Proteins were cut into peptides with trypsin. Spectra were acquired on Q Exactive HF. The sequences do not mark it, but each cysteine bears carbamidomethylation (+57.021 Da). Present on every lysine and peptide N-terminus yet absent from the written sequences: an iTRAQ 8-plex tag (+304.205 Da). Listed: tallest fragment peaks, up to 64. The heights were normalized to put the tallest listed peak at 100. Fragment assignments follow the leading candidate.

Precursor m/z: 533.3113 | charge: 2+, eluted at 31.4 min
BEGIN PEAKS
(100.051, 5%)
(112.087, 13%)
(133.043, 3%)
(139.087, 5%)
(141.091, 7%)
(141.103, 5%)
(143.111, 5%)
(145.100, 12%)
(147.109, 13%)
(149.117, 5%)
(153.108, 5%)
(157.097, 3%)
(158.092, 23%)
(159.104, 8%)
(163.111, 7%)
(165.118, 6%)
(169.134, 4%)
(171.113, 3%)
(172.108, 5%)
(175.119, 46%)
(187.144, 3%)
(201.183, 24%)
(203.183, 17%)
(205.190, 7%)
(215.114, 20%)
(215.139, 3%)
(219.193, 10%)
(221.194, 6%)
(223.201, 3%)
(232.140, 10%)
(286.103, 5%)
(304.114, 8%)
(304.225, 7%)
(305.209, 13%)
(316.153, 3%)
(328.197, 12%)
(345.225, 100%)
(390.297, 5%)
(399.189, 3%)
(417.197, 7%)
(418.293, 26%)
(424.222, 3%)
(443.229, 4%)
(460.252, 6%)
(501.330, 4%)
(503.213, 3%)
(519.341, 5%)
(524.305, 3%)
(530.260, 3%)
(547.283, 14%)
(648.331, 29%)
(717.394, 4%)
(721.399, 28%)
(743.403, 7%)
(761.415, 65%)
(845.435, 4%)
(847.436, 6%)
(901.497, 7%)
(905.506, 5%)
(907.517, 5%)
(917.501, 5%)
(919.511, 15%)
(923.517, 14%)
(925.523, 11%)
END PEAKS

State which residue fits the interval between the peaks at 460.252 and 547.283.
The gap equals 87.031 and corresponds to serine (S), which has a residue mass of 87.032.

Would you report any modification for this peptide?
The answer is no.

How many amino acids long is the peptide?
7 residues in total.

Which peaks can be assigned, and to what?
y(1) (175.119); y(2) (232.140); y(3) (345.225); y(4) (460.252); y(5) (547.283); y(6) (648.331); b(1) (418.293); b(2) (519.341); b(4) (721.399); y(1)-NH3 (158.092); y(2)-NH3 (215.114); y(3)-NH3 (328.197); y(4)-NH3 (443.229); y(5)-NH3 (530.260); y(6)-NH3²⁺ (316.153); b(2)-H2O (501.330); a(1) (390.297); prec-H2O²⁺ (524.305); internal LG (171.113); internal TSD-H2O (286.103); internal TSD (304.114); internal TSDL (417.197); Imm-R-NH3 (112.087)

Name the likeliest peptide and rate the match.
- LTSDLGR	very strong, 99%